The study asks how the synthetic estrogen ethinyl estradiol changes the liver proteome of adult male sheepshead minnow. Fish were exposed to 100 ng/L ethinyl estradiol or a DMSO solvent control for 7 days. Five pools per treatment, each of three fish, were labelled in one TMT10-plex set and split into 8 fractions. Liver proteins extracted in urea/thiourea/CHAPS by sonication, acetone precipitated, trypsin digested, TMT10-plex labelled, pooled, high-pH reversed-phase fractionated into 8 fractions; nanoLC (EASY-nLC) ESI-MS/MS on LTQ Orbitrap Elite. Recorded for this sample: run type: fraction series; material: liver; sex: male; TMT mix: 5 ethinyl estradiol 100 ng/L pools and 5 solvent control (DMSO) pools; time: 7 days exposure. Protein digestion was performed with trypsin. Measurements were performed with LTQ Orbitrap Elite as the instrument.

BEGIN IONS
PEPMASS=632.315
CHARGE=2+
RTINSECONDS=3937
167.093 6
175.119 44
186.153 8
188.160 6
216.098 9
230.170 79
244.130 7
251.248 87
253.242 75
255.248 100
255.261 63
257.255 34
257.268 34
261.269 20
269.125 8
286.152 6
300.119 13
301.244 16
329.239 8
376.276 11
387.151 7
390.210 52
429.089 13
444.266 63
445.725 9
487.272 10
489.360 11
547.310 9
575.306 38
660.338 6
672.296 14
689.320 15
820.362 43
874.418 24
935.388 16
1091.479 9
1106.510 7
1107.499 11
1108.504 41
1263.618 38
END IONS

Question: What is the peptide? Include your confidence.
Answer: [+229.1629]-VDMPSDSQR 99%

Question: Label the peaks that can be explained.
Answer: y1+ (175.119) | tag ion (230.170) | y2-NH3+ (286.152) | internal-PSD (300.119) | a1+ (301.244) | b1+ (329.239) | internal-PSDS (387.151) | y3+ (390.210) | b2+ (444.266) | a3+ (547.310) | b3+ (575.306) | y6-NH3+ (672.296) | y6+ (689.320) | y7+ (820.362) | b6+ (874.418) | y8+ (935.388) | prec+ (1263.618)

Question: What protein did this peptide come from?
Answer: N-acetyltaurine hydrolase (A0A3Q2EGX4), residues 269 to 277.